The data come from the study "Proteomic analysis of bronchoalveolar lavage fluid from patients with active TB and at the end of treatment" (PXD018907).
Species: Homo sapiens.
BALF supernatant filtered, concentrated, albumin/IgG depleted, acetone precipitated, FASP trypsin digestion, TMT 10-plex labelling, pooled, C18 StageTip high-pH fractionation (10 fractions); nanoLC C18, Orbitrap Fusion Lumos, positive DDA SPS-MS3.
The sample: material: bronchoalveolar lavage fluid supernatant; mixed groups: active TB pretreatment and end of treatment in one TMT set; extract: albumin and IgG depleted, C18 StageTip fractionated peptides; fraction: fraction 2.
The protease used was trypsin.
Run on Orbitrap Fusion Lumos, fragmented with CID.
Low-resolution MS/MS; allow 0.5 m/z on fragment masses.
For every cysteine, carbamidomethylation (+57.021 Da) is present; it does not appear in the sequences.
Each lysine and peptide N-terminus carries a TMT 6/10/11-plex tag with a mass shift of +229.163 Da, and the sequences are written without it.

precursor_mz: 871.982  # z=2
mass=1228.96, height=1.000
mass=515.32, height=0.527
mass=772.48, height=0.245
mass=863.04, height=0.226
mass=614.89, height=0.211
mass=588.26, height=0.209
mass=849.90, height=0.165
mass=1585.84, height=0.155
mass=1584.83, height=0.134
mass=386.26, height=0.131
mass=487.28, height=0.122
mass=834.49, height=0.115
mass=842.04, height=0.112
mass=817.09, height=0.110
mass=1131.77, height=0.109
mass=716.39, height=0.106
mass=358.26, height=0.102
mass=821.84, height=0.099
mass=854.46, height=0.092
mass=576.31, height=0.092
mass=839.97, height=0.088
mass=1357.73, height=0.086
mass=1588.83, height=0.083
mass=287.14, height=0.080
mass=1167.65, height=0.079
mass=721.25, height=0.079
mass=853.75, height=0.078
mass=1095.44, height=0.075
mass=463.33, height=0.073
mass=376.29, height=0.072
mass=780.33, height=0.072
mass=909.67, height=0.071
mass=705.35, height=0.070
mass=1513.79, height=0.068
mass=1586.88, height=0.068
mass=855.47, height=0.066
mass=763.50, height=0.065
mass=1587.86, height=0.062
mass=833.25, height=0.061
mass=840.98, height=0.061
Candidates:
* GVEPPAEEELSK (confidence 0.99)
Chemical formula: C71[13C]8H129N15[15N]2O26
Share of listed intensity explained: 60%
Cleavages seen: 10 of 11
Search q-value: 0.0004
Protein match: Gamma-parvin (PARVG, Q9HBI0)
Measured neutral mass: 1741.949 Da
Annotation:
mass=1228.96, height=1.000 [y9]
mass=515.32, height=0.527 [b3]
mass=772.48, height=0.245 [?]
mass=863.04, height=0.226 [precursor-H2O^2+]
mass=614.89, height=0.211 [y9^2+]
mass=588.26, height=0.209 [?]
mass=849.90, height=0.165 [?]
mass=1585.84, height=0.155 [?]
mass=1584.83, height=0.134 [?]
mass=386.26, height=0.131 [b2]
mass=487.28, height=0.122 [a3]
mass=834.49, height=0.115 [y5]
mass=842.04, height=0.112 [?]
mass=817.09, height=0.110 [?]
mass=1131.77, height=0.109 [y8]
mass=716.39, height=0.106 [?]
mass=358.26, height=0.102 [a2 or y1-H2O]
mass=821.84, height=0.099 [?]
mass=854.46, height=0.092 [?]
mass=576.31, height=0.092 [y3]
mass=839.97, height=0.088 [?]
mass=1357.73, height=0.086 [y10]
mass=1588.83, height=0.083 [?]
mass=287.14, height=0.080 [b1]
mass=1167.65, height=0.079 [b9]
mass=721.25, height=0.079 [?]
mass=853.75, height=0.078 [?]
mass=1095.44, height=0.075 [?]
mass=463.33, height=0.073 [y2]
mass=376.29, height=0.072 [y1]
mass=780.33, height=0.072 [b6]
mass=909.67, height=0.071 [b7]
mass=705.35, height=0.070 [y4]
mass=1513.79, height=0.068 [?]
mass=1586.88, height=0.068 [?]
mass=855.47, height=0.066 [?]
mass=763.50, height=0.065 [b6-NH3]
mass=1587.86, height=0.062 [?]
mass=833.25, height=0.061 [?]
mass=840.98, height=0.061 [?]